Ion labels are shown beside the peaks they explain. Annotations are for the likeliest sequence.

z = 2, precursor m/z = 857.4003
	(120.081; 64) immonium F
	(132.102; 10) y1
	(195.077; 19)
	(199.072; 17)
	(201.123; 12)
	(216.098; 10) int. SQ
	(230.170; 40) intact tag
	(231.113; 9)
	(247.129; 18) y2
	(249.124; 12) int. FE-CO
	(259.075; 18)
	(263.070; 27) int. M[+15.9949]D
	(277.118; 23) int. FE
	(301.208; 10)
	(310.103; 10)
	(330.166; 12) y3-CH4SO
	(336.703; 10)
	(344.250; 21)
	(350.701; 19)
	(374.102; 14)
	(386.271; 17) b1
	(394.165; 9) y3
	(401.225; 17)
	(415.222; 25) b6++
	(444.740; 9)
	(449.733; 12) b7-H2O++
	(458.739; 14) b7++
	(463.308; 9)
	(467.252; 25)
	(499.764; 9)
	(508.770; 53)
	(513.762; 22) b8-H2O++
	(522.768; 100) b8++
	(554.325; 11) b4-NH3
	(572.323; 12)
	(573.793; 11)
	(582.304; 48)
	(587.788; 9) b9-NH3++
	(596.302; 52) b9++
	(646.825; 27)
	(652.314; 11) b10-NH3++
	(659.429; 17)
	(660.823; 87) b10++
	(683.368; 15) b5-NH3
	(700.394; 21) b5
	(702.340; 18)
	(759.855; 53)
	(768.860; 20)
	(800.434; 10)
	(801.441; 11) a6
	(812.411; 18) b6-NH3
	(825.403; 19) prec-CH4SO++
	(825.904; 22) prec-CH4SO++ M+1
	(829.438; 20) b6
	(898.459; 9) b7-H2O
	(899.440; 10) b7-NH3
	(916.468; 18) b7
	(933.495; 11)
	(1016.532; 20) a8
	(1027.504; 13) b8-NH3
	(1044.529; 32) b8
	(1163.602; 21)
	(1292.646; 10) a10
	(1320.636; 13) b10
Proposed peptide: [+229.1629]-RAGGEESQFEM[+15.9949]DI
Reliability: very strong, 99%
Calculated monoisotopic mass: 1712.7879 Da
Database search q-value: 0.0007
Protein: Eukaryotic translation initiation factor 4E-binding protein 1 (Eif4ebp1, Q60876)
Stretches of unproven order: A2-E5

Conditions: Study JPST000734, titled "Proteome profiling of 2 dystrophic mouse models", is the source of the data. The specimen is from Mus musculus. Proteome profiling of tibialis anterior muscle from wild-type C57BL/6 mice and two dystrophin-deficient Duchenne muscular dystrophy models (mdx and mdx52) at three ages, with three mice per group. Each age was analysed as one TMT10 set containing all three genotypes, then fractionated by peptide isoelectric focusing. Sample conditions: strain: C57BL/6 background; material: tibialis anterior muscle; health: mixed: healthy and Duchenne muscular dystrophy models; multiplexed genotypes: wild type, mdx, mdx52 (3 mice each); fraction: IEF fraction 21. Digestion was done with trypsin. Peptides were fragmented with HCD and the spectra were recorded on Q Exactive.